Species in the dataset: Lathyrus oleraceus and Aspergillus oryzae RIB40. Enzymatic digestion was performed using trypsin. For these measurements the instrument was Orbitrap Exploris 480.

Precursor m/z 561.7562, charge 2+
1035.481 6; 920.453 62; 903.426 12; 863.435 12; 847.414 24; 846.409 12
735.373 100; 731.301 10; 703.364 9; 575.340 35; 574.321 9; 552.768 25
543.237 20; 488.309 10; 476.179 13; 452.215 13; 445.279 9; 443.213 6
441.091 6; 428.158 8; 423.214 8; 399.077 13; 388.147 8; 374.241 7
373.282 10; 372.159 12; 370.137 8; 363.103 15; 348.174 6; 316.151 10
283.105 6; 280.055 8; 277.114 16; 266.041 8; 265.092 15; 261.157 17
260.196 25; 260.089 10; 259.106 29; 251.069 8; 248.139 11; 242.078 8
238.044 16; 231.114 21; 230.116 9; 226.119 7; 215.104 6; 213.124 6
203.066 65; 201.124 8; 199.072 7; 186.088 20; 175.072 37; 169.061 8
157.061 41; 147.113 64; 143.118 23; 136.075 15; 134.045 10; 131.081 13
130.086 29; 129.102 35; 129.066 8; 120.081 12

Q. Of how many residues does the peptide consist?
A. Residue count: 10.

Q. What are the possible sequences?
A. SDGQC(+57.02)SDLLK
Chance of being right: 0.99
Competing matches: nothing close

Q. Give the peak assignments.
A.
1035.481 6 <y9>; 920.453 62 <y8>; 903.426 12 <y8-NH3>; 863.435 12 <y7>; 847.414 24 <?>; 846.409 12 <y7-NH3>
735.373 100 <y6>; 731.301 10 <?>; 703.364 9 <?>; 575.340 35 <y5>; 574.321 9 <?>; 552.768 25 <?>
543.237 20 <?>; 488.309 10 <y4>; 476.179 13 <int. C(+57.02)SDL>; 452.215 13 <y8-NH3++>; 445.279 9 <?>; 443.213 6 <?>
441.091 6 <?>; 428.158 8 <?>; 423.214 8 <y7-H2O++>; 399.077 13 <?>; 388.147 8 <b4>; 374.241 7 <?>
373.282 10 <y3>; 372.159 12 <?>; 370.137 8 <b4-H2O>; 363.103 15 <?>; 348.174 6 <?>; 316.151 10 <int. SDL>
283.105 6 <?>; 280.055 8 <?>; 277.114 16 <?>; 266.041 8 <?>; 265.092 15 <?>; 261.157 17 <?>
260.196 25 <y2>; 260.089 10 <b3>; 259.106 29 <?>; 251.069 8 <?>; 248.139 11 <?>; 242.078 8 <b3-H2O>
238.044 16 <?>; 231.114 21 <?>; 230.116 9 <?>; 226.119 7 <?>; 215.104 6 <?>; 213.124 6 <?>
203.066 65 <b2>; 201.124 8 <?>; 199.072 7 <?>; 186.088 20 <int. GQ>; 175.072 37 <a2>; 169.061 8 <?>
157.061 41 <?>; 147.113 64 <y1>; 143.118 23 <?>; 136.075 15 <?>; 134.045 10 <?>; 131.081 13 <?>
130.086 29 <y1-NH3>; 129.102 35 <y1-H2O>; 129.066 8 <?>; 120.081 12 <?>

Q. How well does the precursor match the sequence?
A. Calculated m/z 561.7584 implies an error of -4.0 ppm.

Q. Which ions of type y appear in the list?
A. y1, y2, y3, y4, y5, y6, y7, y8 and y9.

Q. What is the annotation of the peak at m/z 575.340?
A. m/z 575.340 is due to y5, that is, the last 5 residues (SDLLK), charge 1+.

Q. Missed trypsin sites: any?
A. None.